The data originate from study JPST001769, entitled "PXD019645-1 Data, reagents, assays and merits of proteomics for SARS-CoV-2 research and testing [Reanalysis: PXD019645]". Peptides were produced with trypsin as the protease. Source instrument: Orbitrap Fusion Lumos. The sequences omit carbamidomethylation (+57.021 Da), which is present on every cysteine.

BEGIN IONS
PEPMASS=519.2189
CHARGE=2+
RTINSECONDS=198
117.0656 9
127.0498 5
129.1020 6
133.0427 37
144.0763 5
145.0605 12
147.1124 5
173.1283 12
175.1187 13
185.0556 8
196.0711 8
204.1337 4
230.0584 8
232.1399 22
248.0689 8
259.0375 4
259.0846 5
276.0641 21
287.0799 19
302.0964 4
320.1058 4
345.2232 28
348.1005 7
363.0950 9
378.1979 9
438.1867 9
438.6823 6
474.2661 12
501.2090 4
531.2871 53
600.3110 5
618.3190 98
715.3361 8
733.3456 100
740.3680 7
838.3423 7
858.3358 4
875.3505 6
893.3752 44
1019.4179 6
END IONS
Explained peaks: y1 +R at 175.1187; y2 +G at 232.1399; y3 +L at 345.2232; y4 +E at 474.2661; y5 +G at 531.2871; y6 +S at 618.3190; y7 +D at 733.3456; y8 +C at 893.3752; b2 +GS at 145.0605; y6-H2O at 600.3110; y7-H2O at 715.3361; y8-H2O++ at 438.1867; y8-NH3++ at 438.6823; b2-H2O at 127.0498; b3-H2O at 287.0799; a2 at 117.0656; internal-SC-H2O at 230.0584; internal-SC at 248.0689; internal-CD at 276.0641; internal-SCD at 363.0950; immonium C(cam) at 133.0427
Peptide: GSCDSGELGR (firm)
Mods: only the fixed ones
Share of listed intensity explained: 82%
Cleavages seen: 8 of 9
Precursor neutral mass: 1036.423 Da
Order not fixed by the main ion series: G1-S2